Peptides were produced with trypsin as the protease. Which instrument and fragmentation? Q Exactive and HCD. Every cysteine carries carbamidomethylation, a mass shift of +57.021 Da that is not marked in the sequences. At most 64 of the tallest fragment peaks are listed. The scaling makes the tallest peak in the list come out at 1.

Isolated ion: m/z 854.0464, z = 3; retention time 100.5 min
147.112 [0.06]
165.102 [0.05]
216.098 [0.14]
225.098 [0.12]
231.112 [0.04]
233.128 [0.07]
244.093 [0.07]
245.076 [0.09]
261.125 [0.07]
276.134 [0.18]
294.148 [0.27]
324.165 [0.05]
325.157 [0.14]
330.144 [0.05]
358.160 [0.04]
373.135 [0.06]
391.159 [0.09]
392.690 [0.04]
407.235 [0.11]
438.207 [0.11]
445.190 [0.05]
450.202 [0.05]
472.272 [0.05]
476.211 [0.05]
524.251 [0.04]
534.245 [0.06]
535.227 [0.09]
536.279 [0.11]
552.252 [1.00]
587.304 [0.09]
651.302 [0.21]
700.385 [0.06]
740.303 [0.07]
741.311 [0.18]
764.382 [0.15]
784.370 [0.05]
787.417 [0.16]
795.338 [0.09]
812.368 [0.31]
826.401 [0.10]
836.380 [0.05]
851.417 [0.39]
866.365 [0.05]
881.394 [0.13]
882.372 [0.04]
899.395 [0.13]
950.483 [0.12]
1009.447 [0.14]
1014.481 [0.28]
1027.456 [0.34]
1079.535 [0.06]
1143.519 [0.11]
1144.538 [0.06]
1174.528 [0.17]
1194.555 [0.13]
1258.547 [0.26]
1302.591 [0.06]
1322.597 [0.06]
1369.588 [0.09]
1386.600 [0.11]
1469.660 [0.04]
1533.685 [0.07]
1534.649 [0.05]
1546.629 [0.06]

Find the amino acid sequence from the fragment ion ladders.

The neutral mass of the precursor (m/z 854.0464, 3+) is 2559.117 Da.

For the y series, read from the C-terminus and start from water plus a proton (19.018):
y1 147.112: +128.094 = K
y2 294.148: +147.036 = M(+15.99)
y3 407.235: +113.087 = L/I
y4 536.279: +129.044 = E
y5 651.302: +115.023 = D
y6 764.382: +113.080 = L/I
y7 851.417: +87.035 = S
y8 1014.481: +163.064 = Y
y9 1143.519: +129.038 = E
y10 1258.547: +115.028 = D
y11 1386.600: +128.053 = Q
y12 1533.685: +147.085 = F
Interval from the last y ion to the full peptide (MH+): 1026.44 = residues not identified by this step

Beginning at a proton (1.007), read the b ions from the N-terminus:
b2 225.098: +224.091 = maybe H + S; order not shown
b3 324.165: +99.067 = V
b4 438.207: +114.042 = N
b5 552.252: +114.045 = N
b7 812.368: +260.116 = maybe L/I + M(+15.99), or P + Y; order not shown
b8 899.395: +87.027 = S
b9 1027.456: +128.061 = Q
b10 1174.528: +147.072 = F
b11 1302.591: +128.063 = Q

These singly charged ions give only part of the sequence: [gap 224.091]VNN[gap 260.116]SQFQDEYSLDELM[Oxidation]K. L is written for L/I.

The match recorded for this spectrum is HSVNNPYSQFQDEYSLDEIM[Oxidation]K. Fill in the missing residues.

HS weighs 224.091, for the gap of 224.091.
PY weighs 260.116, for the gap of 260.116.
Total: 2559.122 Da calculated, 2559.117 Da from the precursor.

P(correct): 0.99
Identified fragments:
* 147.112 = y1
* 294.148 = y2
* 407.235 = y3
* 536.279 = y4
* 651.302 = y5
* 764.382 = y6
* 851.417 = y7
* 1014.481 = y8
* 1143.519 = y9
* 1258.547 = y10
* 1386.600 = y11
* 1533.685 = y12
* 225.098 = b2
* 324.165 = b3
* 438.207 = b4
* 552.252 = b5
* 325.157 = b6²⁺
* 812.368 = b7
* 899.395 = b8
* 450.202 = b8²⁺
* 1027.456 = b9
* 1174.528 = b10
* 1302.591 = b11
* 1546.629 = b13
* 587.304 = y5-CH4SO
* 700.385 = y6-CH4SO
* 787.417 = y7-CH4SO
* 950.483 = y8-CH4SO
* 1194.555 = y10-CH4SO
* 1369.588 = y11-NH3
* 866.365 = y14-NH3²⁺
* 534.245 = b5-H2O
* 535.227 = b5-NH3
* 795.338 = b7-NH3
* 881.394 = b8-H2O
* 882.372 = b8-NH3
* 1009.447 = b9-H2O
* 784.370 = a7
* 216.098 = SQ internal
* 233.128 = PY-CO internal
* 244.093 = QD internal
* 245.076 = DE internal
* 261.125 = PY internal
* 276.134 = QF internal
* 358.160 = LDE internal
* 373.135 = QDE internal
* 391.159 = FQD internal
* 445.190 = SLDE internal
* 476.211 = PYSQ internal